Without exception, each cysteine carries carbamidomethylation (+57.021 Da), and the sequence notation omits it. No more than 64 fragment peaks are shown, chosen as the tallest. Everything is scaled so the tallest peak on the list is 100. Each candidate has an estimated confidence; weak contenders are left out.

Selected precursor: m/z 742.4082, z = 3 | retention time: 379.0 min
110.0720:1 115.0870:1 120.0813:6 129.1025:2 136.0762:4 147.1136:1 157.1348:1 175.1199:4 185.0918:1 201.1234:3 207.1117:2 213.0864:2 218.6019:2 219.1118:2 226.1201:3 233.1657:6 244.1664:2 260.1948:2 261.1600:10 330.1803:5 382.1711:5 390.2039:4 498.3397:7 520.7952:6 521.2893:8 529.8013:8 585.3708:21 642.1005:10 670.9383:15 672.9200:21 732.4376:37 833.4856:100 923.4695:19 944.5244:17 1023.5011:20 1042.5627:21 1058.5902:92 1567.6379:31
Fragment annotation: y_7 833.4856; y_9 1058.5902; y_6 732.4376; y_5 585.3708; y_8-NH3 944.5244; b_2 261.1600; y_9++ 529.8013; y_9-NH3++ 521.2893; y_4 498.3397; a_2 233.1657; y_9-H2O++ 520.7952; immonium F 120.0813; y_1 175.1199; PQ internal 226.1201; LS internal 201.1234; PD internal 213.0864; SP internal 185.0918
Plausible peptides:
  LFLSFFSLPDPQTFSPLLR	probable, 90%
Mods: none; Molecular formula: C109H161N23O27; From protein: Putative transmembrane protein (BN1205_094450, A0A125YSN7); Location: 162-180; Observed mass: 2224.203 Da

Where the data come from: The study covers Homo sapiens and Toxoplasma gondii RH. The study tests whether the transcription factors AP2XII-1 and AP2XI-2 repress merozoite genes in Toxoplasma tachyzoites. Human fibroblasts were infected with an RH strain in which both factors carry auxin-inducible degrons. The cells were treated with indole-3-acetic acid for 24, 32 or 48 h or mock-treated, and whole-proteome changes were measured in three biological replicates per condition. The sample: strain: RH AP2XII-1 mAID / AP2XI-2 mAID; material: infected human foreskin fibroblast cells; genotype: AP2XII-1 and AP2XI-2 conditional double knockdown (auxin-inducible degron); treatment: indole-3-acetic acid (AP2 depletion); time: 48 h; medium: DMEM with 10% fetal bovine serum. Enzyme: trypsin. Which instrument? Q Exactive HF.